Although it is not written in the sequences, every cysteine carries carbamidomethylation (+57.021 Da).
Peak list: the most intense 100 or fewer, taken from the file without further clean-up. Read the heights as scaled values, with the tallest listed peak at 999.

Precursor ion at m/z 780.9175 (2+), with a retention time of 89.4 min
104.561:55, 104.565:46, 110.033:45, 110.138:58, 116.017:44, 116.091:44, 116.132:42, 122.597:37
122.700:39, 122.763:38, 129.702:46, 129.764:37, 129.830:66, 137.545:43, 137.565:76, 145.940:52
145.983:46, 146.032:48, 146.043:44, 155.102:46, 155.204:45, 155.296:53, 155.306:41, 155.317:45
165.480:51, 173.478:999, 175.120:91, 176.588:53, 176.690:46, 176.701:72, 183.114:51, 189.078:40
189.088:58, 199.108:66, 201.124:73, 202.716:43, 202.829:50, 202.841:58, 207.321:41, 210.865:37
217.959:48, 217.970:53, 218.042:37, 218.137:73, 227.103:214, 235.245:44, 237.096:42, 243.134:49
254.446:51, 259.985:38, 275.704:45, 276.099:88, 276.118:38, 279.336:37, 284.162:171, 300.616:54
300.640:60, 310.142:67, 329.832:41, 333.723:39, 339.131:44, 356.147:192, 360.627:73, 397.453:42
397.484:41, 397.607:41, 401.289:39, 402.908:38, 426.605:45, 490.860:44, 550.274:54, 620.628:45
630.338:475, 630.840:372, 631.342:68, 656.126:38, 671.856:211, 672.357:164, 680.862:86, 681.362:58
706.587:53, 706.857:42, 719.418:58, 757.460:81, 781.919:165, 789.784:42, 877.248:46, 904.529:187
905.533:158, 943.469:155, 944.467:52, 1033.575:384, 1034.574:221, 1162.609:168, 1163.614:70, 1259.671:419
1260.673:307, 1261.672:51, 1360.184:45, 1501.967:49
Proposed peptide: LSTPEEFENIILR
ID confidence: 0.99
Elemental formula: C70H113N17O23
Calculated monoisotopic mass: 1559.8195 Da
Error: +0.6 ppm
Share of listed intensity explained: 45%
Bond coverage: 8 of 12
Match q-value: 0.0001
From protein: Multidrug resistance protein, putative (DVU_0061, Q72G02)
Protein positions: 242-254
Taxon: Nitratidesulfovibrio vulgaris
Measured neutral mass: 1559.820 Da
Fragment ions:
175.120 → y(1)
183.114 → b(2)-H2O
201.124 → b(2)
284.162 → b(3)-H2O
356.147 → int(PEE)
401.289 → y(3)
630.338 → y(10)²⁺
630.840 → y(10)²⁺ isotope
631.342 → y(10)²⁺ 2nd isotope
671.856 → y(11)-H2O²⁺
672.357 → y(11)-H2O²⁺ isotope
680.862 → y(11)²⁺
681.362 → y(11)²⁺ isotope
757.460 → y(6)
904.529 → y(7)
905.533 → y(7) isotope
1033.575 → y(8)
1034.574 → y(8) isotope
1162.609 → y(9)
1163.614 → y(9) isotope
1259.671 → y(10)
1260.673 → y(10) isotope
1261.672 → y(10) 2nd isotope

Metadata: Organism(s): Nitratidesulfovibrio vulgaris str. Hildenborough. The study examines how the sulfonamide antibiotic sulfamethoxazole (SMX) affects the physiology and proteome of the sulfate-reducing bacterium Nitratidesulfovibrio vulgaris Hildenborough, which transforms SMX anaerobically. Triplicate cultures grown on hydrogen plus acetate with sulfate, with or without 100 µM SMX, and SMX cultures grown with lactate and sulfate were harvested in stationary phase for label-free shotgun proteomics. Recorded for this sample: strain: Hildenborough DSM 644; material: whole cell pellet; treatment: no sulfamethoxazole; dose: 0 µM; medium: hydrogen, acetate, sulfate; time: day 31, late stationary phase; extract: tryptic digest of crude extract. The protein sample was treated with trypsin for digestion. For these measurements the instrument was Orbitrap Fusion and fragmentation was done by HCD.